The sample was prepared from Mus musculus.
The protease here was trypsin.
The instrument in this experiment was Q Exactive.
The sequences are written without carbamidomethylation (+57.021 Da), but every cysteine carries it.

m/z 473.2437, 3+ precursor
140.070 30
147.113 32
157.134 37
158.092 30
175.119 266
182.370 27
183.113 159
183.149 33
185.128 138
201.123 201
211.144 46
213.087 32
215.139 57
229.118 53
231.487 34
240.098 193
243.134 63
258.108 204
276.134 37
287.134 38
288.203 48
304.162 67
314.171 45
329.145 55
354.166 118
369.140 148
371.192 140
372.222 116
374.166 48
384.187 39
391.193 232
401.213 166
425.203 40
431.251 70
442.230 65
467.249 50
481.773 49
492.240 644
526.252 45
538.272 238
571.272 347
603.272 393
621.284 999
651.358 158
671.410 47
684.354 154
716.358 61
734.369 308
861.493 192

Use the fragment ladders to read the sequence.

The precursor sits at m/z 473.2437 with charge 3+, so the neutral mass is 1416.709 Da.

y series (read from the C-terminus; start 19.018, water plus a proton):
y1 175.119: +156.101 = R
y2 304.162: +129.043 = E
y3 391.193: +87.031 = S
y4 492.240: +101.047 = T
y5 621.284: +129.044 = E
y6 734.369: +113.085 = L/I
From the end of the y ladder to the whole peptide (MH+): 683.35 = a gap (residues unknown)

b ions read from the N-terminal end; the starting point is a proton (1.007):
b2 185.128: +184.121 = tentatively A + L/I, order unknown
b3 314.171: +129.043 = E
b4 442.230: +128.059 = Q
b5 571.272: +129.042 = E
b6 684.354: +113.082 = L/I

So far the sequence reads <gap 184.121>EQELLETSER, with masses in place of the unread parts. L stands for leucine or isoleucine, which have the same mass.

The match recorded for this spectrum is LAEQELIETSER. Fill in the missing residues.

The gap of 184.121 is LA, calculated 184.121.
Calculated mass 1416.710 Da; observed 1416.709 Da.

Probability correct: 0.99
Assigned peaks:
a2	157.13
y1-NH3	158.09
y1	175.12
b2	185.13
internal EL-CO	215.14
internal EQ-H2O	240.10
internal EL	243.13
internal EQ	258.11
y2-NH3	287.13
y2	304.16
b3	314.17
internal AEQ	329.15
internal QEL	371.19
y3-NH3	374.17
y3	391.19
b4-NH3	425.20
b4	442.23
y4	492.24
b5	571.27
y5-H2O	603.27
y5	621.28
b6	684.35
y6-H2O	716.36
y6	734.37